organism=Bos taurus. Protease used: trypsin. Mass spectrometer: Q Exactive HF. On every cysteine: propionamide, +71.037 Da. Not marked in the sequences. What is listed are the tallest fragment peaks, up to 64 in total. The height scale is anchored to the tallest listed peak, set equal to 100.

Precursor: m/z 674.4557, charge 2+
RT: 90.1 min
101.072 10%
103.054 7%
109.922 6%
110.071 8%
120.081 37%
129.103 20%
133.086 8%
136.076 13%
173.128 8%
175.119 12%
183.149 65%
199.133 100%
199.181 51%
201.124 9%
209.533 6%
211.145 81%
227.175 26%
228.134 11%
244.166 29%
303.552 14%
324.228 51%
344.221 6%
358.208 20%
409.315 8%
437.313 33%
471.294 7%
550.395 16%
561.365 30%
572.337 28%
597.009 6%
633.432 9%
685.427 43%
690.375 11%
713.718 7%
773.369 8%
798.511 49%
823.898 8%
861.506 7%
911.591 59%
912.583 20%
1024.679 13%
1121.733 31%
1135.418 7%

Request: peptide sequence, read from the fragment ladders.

Taking the precursor at m/z 674.4557 with its charge of 2+, we get a neutral mass of 1346.897 Da.

Start at 19.018 (water plus a proton) and follow the y series from the C-terminus:
y2 244.166: +225.148 = perhaps K + P (order unknown)
y3 358.208: +114.042 = N
y4 471.294: +113.086 = L/I
y5 572.337: +101.043 = T
y6 685.427: +113.090 = L/I
y7 798.511: +113.084 = L/I
y8 911.591: +113.080 = L/I
y9 1024.679: +113.088 = L/I
y10 1121.733: +97.054 = P
Delta mass, final y ion to intact peptide (MH+): 226.17 = maybe L/I + L/I

b ions: N-terminus first, starting mass one proton (1.007):
b2 227.175: +226.168 = maybe L/I + L/I
b3 324.228: +97.053 = P
b4 437.313: +113.085 = L/I
b5 550.395: +113.082 = L/I

These steps get as far as [226.168]PLLLLTLN[225.148], leaving the gaps open. L stands for leucine or isoleucine, which have the same mass.

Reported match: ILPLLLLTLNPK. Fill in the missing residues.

226.168 Da is IL, whose residues add up to 226.168.
225.148 Da is PK, whose residues add up to 225.148.
Calculated mass 1346.890 Da; observed 1346.897 Da.

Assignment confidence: 0.99
Assignments: y1-H2O at 129.10; internal LP-CO at 183.15; a2 at 199.18; internal LP at 211.15; b2 at 227.18; internal LN at 228.13; y2 at 244.17; b3 at 324.23; y3 at 358.21; a4 at 409.32; b4 at 437.31; y4 at 471.29; b5 at 550.40; y10++ at 561.37; y5 at 572.34; y6 at 685.43; y7 at 798.51; y8 at 911.59; y9 at 1024.68; y10 at 1121.73